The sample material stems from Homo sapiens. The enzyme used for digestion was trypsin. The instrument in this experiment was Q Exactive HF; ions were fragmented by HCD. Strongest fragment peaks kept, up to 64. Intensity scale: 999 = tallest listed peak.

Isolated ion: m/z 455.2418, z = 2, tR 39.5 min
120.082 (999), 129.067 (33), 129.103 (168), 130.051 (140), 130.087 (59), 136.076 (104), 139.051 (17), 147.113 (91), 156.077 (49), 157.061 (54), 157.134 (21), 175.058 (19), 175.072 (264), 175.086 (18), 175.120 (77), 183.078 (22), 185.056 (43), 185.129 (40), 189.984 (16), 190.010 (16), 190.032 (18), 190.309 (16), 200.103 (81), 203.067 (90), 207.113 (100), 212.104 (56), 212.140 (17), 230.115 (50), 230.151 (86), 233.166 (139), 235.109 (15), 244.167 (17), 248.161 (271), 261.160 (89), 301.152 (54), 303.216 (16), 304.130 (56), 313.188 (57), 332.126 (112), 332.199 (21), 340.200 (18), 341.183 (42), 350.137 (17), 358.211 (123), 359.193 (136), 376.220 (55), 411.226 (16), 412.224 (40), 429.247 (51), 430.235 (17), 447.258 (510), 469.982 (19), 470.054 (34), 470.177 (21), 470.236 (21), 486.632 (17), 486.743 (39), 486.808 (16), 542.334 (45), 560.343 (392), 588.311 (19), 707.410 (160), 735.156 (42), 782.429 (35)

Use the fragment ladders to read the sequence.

Precursor m/z = 455.2418, charge = 2+, neutral mass = 908.469 Da.

y series, read from the C-terminus, starting from water plus a proton (19.018):
y1 147.113: +128.095 = K
y2 248.161: +101.048 = T
y3 376.220: +128.059 = Q
y4 447.258: +71.038 = A
y5 560.343: +113.085 = L/I
y6 707.410: +147.067 = F
MH+ minus the last y ion: 202.07 = a mass that would fit A + M, or C + V, or D + S

Start at 1.007 (a proton) and follow the b series from the N-terminus:
b2 203.067: +202.060 = a mass that would fit A + M, or C + V, or D + S
b3 350.137: +147.070 = F

Putting the steps together: (202.060 Da)FLAQTK. This is not a full sequence. Mass does not tell L from I, so L stands for either.

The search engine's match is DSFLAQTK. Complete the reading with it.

Gap 202.060 -> DS (202.059)
The whole peptide comes to 908.460 Da, against 908.469 measured.

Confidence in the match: secure, 99%
Matched peaks: Imm-F at 120.082, y1-18 at 129.103, y1-17 at 130.087, y1 at 147.113, internal-LA-28 at 157.134, a2 at 175.072, b2-18 at 185.056, internal-LA at 185.129, internal-AQ at 200.103, b2 at 203.067, internal-SF-28 at 207.113, internal-QT-18 at 212.104, internal-QT at 230.115, y2-18 at 230.151, internal-FL-28 at 233.166, internal-SF at 235.109, y2 at 248.161, internal-FL at 261.160, internal-AQT at 301.152, internal-LAQ at 313.188, b3-18 at 332.126, internal-FLA at 332.199, b3 at 350.137, y3-18 at 358.211, y3-17 at 359.193, y3 at 376.220, y4-18 at 429.247, y4-17 at 430.235, y4 at 447.258, y5-18 at 542.334, y5 at 560.343, y6 at 707.410